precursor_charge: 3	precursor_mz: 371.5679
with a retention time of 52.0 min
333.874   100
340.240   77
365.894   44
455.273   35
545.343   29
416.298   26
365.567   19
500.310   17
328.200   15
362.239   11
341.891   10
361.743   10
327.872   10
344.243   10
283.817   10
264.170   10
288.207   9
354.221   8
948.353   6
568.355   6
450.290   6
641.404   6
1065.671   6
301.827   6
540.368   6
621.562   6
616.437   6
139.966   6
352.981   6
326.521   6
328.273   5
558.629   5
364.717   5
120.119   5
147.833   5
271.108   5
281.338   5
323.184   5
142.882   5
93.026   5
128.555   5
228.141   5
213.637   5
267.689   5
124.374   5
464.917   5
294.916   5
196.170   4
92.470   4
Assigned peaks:
288.207 → y2+
416.298 → y3+
545.343 → y4+
450.290 → y7++
455.273 → b4+
228.141 → b4++
568.355 → b5+
264.170 → y4-H2O++
641.404 → y5-NH3+
540.368 → a5+
365.567 → p-H2O+++
365.894 → p-NH3+++
Potential peptides:
1) GRLQIEKRL - 99%
Mods: none | Formula: C48H89N17O13 | Theoretical neutral mass: 1111.6826 Da | Precursor mass error: -0.6 ppm | Explained intensity: 33% | Bond coverage: 5 of 8 | Protein: DNA-directed RNA polymerase, mitochondrial (POLRMT, O00411) | Position in protein: 1006-1014 | Protein's organism: Homo sapiens

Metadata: Origin (species): Homo sapiens. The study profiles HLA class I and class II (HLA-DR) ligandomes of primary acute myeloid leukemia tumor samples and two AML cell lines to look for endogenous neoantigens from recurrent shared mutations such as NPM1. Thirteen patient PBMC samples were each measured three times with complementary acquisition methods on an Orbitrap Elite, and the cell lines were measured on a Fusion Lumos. Sample details: material: peripheral blood mononuclear cells; clinical group: acute myeloid leukemia; extract: HLA-bound peptides (immunoprecipitation). These peptides were analyzed without prior protease digestion. The method of fragmentation was CID.